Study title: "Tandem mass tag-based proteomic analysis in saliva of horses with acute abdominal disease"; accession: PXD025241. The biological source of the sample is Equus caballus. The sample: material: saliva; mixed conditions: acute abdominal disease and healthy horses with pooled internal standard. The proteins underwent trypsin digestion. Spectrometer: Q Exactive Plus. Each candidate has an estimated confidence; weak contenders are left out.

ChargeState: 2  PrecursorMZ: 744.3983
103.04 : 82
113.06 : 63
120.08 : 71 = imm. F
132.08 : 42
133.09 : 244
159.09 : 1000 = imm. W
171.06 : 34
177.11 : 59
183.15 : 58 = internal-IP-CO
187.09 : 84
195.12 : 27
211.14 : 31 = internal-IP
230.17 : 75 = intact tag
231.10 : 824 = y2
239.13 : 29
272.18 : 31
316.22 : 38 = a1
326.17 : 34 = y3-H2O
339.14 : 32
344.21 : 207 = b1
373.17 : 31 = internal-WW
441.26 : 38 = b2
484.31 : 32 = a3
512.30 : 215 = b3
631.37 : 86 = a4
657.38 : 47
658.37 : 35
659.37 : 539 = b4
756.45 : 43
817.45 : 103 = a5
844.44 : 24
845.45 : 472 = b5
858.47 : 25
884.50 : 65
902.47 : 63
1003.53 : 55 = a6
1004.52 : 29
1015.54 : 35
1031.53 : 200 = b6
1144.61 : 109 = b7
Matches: {"(tmt)-NPAFWWLIPD": "99%"}
Formula: C72[13C]4H103N14[15N]O16; Monoisotopic mass: 1486.7812 Da; Matched intensity: 79%; Bond coverage: 8 of 9; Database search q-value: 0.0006; Protein match: Deoxyribonuclease-1 (DNASE1, Q4AEE3); Location: 211-220; Observed mass: 1486.782 Da; Order not shown by the fragments: P9-D10